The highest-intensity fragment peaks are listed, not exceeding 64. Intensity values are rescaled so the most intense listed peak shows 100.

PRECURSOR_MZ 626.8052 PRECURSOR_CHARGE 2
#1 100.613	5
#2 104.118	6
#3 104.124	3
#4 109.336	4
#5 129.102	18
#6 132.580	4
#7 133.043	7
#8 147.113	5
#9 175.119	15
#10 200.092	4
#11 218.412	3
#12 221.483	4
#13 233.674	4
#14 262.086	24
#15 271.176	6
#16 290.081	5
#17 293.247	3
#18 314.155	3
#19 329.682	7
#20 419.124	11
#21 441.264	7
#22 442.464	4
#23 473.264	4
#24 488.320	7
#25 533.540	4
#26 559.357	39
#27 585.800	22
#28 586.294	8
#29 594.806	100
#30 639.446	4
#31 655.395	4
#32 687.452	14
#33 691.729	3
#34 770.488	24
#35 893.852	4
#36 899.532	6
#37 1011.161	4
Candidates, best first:
1) C[+57.0215]EEM[+15.9949]KATVIR (0.99)
Mods: carbamidomethylation on C1 and oxidation on M4
Precursor mass error: +0.6 ppm
Cleavages seen: 6 of 9
Residues whose order the peaks leave open: C1-E2, T7-I9
Fragment annotation: 133.043 (a1), 175.119 (y1), 262.086 (a2), 271.176 (y2-NH3), 290.081 (b2), 419.124 (b3), 473.264 (y8-H2O^2+), 488.320 (y4), 559.357 (y5), 594.806 (precursor-CH4SO^2+), 687.452 (y6), 770.488 (y7-CH4SO), 899.532 (y8-CH4SO)

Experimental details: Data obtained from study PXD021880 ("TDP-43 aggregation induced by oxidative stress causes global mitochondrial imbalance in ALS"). Organism(s): Mus musculus. Proteins were subjected to digestion with trypsin. Instrument: Q Exactive HF. The software merged each recognised isotope cluster into one peak at charge 1.